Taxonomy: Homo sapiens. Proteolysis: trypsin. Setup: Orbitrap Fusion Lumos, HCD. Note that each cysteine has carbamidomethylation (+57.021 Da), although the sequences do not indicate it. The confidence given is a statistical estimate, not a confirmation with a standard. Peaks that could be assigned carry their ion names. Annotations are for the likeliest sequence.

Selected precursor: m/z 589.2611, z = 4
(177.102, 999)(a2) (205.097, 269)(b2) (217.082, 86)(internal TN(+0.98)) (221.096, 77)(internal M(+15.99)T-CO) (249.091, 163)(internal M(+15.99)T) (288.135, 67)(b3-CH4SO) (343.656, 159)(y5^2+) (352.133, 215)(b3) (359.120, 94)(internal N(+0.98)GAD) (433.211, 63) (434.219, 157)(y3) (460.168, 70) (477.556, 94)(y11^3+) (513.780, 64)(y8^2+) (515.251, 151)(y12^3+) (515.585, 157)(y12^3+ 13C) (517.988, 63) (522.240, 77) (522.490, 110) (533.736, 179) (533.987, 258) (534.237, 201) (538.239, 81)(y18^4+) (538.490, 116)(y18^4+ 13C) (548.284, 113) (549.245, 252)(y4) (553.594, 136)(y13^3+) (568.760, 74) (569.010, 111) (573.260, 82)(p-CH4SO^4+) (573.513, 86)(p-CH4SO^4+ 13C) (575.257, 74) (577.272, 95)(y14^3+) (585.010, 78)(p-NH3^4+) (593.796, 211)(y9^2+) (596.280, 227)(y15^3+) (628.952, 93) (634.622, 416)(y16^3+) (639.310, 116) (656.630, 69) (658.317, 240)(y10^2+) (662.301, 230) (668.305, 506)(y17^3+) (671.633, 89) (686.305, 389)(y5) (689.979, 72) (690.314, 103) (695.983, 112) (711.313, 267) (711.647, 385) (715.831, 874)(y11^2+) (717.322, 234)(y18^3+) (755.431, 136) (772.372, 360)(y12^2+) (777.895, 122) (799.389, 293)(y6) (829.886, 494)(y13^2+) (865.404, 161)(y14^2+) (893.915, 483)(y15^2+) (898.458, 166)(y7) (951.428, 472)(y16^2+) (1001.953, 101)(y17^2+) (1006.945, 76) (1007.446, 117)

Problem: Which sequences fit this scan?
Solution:
#1 GFM(+15.99)TN(+0.98)GADIDECKVIHDVCR [0.99]